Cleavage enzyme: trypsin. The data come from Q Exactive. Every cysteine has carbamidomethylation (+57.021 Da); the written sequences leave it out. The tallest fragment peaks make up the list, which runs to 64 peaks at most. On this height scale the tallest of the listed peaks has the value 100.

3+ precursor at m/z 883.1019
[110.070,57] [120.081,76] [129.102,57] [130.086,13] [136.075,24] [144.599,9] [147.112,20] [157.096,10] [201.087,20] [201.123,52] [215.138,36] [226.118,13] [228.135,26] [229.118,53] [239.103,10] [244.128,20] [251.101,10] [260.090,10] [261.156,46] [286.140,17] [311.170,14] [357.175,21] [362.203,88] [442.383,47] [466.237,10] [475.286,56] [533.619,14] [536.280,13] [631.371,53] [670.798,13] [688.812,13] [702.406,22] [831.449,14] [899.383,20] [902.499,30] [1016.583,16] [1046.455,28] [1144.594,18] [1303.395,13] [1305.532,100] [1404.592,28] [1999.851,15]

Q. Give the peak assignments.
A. 147.11 y1+, 261.16 y2+, 362.20 y3+, 475.29 y4+, 631.37 y6+, 702.41 y7+, 831.45 y8+, 902.50 y9+, 1144.59 y11+, 229.12 b2+, 286.14 b3+, 536.28 b5+, 899.38 b8+, 1046.46 b9+, 1305.53 b12+, 1404.59 b13+, 129.10 y1-H2O+, 130.09 y1-NH3+, 244.13 y2-NH3+, 201.12 a2+, 157.10 int GV, 201.09 int AE, 215.14 int IT, 228.14 int AGV, 357.18 int EAGV, 110.07 imm(H), 120.08 imm(F)

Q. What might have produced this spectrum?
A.
1. DLGIHSEM(ox)FSDGVVELAEAGVITNK, probability 0.99

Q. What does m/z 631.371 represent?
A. The signal at m/z 631.371 is annotated y6+: the last 6 residues (GVITNK), charge 1+.

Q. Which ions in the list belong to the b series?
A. b2, b3, b5, b8, b9, b12 and b13.